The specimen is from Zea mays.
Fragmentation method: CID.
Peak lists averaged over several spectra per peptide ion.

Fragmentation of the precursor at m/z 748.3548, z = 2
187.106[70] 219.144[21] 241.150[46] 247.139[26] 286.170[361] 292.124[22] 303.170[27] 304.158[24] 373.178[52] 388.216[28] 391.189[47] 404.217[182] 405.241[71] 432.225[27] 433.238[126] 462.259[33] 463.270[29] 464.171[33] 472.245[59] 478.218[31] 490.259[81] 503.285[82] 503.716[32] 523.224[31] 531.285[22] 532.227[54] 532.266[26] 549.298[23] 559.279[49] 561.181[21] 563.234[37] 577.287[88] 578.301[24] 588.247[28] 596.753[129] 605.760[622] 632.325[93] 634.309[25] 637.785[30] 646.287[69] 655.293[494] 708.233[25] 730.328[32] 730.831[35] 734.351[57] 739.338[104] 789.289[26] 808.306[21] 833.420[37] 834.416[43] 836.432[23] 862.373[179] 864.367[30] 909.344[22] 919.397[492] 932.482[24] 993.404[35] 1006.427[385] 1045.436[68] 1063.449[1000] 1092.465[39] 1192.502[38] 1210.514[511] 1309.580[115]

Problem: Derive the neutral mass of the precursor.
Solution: 1494.695 Da, from (m/z − 1.00728) × 2.

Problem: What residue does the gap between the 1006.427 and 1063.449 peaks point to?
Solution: Peak-to-peak difference 57.022; matches glycine (G), residue mass 57.021.

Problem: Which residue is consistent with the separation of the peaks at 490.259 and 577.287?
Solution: The step is 87.028; serine (S) has residue mass 87.032 and matches it.

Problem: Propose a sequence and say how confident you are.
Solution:
  SVVFGSGDDEVTQR, 99%

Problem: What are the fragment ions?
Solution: 1063.449 = y10; 605.760 = y11^2; 1210.514 = y11; 655.293 = y12^2; 919.397 = y8; 1006.427 = y9; 286.170 = b3; 404.217 = y3; 862.373 = y7; 596.753 = y11-18^2; 433.238 = b4; 1309.580 = y12; 739.338 = prec-18^2; 632.325 = y5; 577.287 = b6; 503.285 = y4; 490.259 = b5; 405.241 = a4; 187.106 = b2; 646.287 = y12-18^2; 1045.436 = y10-18; 472.245 = b5-18; 532.227 = y10^2; 559.279 = b6-18; 391.189 = int. VFGS; 1092.465 = b11; 1192.502 = y11-18; 993.404 = b10; 462.259 = a5; 503.716 = y9^2; 730.328 = y6-17; 523.224 = y10-18^2; 303.170 = y2; 247.139 = int. VF; 634.309 = b7; 304.158 = int. VFG; 549.298 = a6; 292.124 = int. FGS; 219.144 = int. VF-28

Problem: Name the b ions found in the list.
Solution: b2, b3, b4, b5, b6, b7, b10 and b11.

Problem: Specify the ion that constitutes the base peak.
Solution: Peak at m/z 1063.449, assigned y10: the last 10 residues (GSGDDEVTQR), charge 1+.

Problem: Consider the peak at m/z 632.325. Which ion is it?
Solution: The ion observed at m/z 632.325 is y5. It represents the last 5 residues (EVTQR), charge 1+.

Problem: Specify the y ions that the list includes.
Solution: y2, y3, y4, y5, y7, y8, y9, y10, y11 and y12.